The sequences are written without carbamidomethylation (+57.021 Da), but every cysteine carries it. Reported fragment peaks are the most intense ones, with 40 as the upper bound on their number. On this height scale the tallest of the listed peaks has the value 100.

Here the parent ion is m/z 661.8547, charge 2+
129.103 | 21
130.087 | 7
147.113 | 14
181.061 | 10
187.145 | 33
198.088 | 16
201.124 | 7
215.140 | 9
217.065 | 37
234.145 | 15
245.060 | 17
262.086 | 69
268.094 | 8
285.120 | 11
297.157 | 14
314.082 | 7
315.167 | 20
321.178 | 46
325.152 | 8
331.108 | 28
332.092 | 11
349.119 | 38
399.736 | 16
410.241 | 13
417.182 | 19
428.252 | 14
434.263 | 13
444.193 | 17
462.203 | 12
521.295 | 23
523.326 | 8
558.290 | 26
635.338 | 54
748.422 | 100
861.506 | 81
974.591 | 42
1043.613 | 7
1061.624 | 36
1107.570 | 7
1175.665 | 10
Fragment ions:
147.113,y1
234.145,y2
321.178,y3
434.263,y4
521.295,y5
635.338,y6
748.422,y7
861.506,y8
974.591,y9
1061.624,y10
1175.665,y11
262.086,b2
349.119,b3
462.203,b4
129.103,y1-H2O
130.087,y1-NH3
1043.613,y10-H2O
198.088,b2-CH4SO
245.060,b2-NH3
285.120,b3-CH4SO
331.108,b3-H2O
332.092,b3-NH3
444.193,b4-H2O
201.124,int SL
297.157,int NSL-H2O
315.167,int NSL
428.252,int NSLI
Peptide call: M[Oxidation]NSLIINSISSK
Estimated confidence: 0.99
Mods: oxidation on M1 | Elemental formula: C55H99N15O20S | Monoisotopic mass: 1321.6912 Da | Precursor error: +2.8 ppm | Bonds covered: 11 of 11 | Observed mass: 1321.695 Da | Order taken from the database: none

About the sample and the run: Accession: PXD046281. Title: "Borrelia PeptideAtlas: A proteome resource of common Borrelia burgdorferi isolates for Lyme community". The material is from Borreliella burgdorferi. Sample details: run type: fraction series; strain: B31-5A4; extract: total proteome, high pH reversed-phase fractionation; fraction: fraction 12.